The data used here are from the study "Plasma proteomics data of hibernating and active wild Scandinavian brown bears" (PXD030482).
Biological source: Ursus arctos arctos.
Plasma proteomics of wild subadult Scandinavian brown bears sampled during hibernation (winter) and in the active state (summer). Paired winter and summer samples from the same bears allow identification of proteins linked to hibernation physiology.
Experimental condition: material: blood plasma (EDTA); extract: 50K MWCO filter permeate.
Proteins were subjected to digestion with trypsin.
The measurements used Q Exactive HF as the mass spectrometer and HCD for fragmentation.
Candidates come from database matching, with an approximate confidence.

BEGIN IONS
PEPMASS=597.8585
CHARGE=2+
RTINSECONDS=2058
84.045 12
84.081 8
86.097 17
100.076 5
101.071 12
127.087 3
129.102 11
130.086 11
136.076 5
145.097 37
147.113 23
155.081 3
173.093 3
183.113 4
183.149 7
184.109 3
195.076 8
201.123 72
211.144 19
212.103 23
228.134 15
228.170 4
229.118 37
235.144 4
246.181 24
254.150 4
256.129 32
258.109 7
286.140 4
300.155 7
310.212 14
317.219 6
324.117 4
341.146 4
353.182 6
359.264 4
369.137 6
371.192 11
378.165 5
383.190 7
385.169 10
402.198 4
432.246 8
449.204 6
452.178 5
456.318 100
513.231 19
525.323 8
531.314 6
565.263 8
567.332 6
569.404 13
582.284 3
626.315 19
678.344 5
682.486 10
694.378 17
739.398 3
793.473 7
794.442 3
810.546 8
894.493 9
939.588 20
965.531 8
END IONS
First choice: [Delta:H(2)C(2)]-TQEQLIPLVK
Est. probability: 0.90
Error: +0.4 ppm | Matched intensity: 56% | Protein match: Apolipoprotein A-II (APOA2, A0A384CVS6)
Matched peaks: 147.113 -> y1+ +K | 246.181 -> y2+ +V | 359.264 -> y3+ +L | 456.318 -> y4+ +P | 569.404 -> y5+ +I | 682.486 -> y6+ +L | 810.546 -> y7+ +Q | 939.588 -> y8+ +E | 256.129 -> b2+ +[Delta:H(2)C(2)]-TQ | 385.169 -> b3+ +E | 513.231 -> b4+ +Q | 626.315 -> b5+ +L | 739.398 -> b6+ +I | 129.102 -> y1-H2O+ | 130.086 -> y1-NH3+ | 228.170 -> y2-H2O+ | 525.323 -> y9-H2O++ | 100.076 -> a1+ | 228.134 -> a2+ | 183.149 -> int(IP-CO) | 211.144 -> int(IP) | 258.109 -> int(QE) | 310.212 -> int(PLV) | 353.182 -> int(EQL-H2O) | 371.192 -> int(EQL) | 84.045 -> Imm-E-H2O | 84.081 -> Imm-K-NH3 | 86.097 -> Imm-L/I | 101.071 -> Imm-Q